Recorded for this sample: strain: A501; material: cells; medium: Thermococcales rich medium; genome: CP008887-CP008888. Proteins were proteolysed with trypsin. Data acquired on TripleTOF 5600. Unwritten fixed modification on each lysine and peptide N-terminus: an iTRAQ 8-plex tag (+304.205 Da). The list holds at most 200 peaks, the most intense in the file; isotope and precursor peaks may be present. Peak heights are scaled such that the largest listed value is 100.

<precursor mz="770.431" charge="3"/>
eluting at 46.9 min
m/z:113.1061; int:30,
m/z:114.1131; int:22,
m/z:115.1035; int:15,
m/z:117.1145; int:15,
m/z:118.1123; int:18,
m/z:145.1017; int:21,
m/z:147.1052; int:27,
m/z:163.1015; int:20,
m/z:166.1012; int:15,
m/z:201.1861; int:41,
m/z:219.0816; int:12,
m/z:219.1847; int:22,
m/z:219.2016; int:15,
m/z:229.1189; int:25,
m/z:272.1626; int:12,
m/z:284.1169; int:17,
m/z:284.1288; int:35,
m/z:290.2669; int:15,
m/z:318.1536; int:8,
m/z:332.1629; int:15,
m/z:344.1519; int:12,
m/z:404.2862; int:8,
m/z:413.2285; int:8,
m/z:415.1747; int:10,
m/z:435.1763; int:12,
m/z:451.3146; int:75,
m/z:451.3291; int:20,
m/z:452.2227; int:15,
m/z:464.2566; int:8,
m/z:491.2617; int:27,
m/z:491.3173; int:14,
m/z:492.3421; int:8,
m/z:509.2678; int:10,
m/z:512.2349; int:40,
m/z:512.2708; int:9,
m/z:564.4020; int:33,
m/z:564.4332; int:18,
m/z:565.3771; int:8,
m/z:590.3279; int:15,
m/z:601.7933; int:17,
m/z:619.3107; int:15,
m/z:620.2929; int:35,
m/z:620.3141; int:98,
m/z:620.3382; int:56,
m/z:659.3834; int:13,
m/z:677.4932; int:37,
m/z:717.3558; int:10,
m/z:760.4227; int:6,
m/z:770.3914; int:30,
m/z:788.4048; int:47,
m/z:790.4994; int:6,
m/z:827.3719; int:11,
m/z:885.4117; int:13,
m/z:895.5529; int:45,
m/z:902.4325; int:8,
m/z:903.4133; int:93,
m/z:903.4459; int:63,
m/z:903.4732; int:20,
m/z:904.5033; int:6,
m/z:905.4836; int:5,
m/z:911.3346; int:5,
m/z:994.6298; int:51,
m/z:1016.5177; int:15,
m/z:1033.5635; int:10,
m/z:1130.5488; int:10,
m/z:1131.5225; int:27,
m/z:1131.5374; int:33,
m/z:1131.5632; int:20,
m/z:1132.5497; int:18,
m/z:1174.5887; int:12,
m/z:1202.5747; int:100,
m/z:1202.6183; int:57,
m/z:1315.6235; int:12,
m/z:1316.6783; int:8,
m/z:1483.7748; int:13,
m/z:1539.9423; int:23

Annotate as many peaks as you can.
y1 at 451.3146 | y2 at 564.4020 | y3 at 677.4932 | y5 at 895.5529 | y6 at 994.6298 | b3 at 620.3141 | b4 at 717.3558 | b5 at 788.4048 | b6 at 903.4459 | b7 at 1016.5177 | b8 at 1131.5374 | b9 at 1202.5747 | b6-H2O at 885.4117 | b12-H2O at 1483.7748 | a9 at 1174.5887 | SML internal at 332.1629 | PADID internal at 512.2349 | reporter at 113.1061 | reporter at 114.1131 | reporter at 115.1035 | reporter at 117.1145 | reporter at 118.1123 | b8 isotope at 1132.5497

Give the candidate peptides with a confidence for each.
1. GEEPADIDAIVSMLLK 99%

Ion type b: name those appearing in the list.
b3, b4, b5, b6, b7, b8 and b9.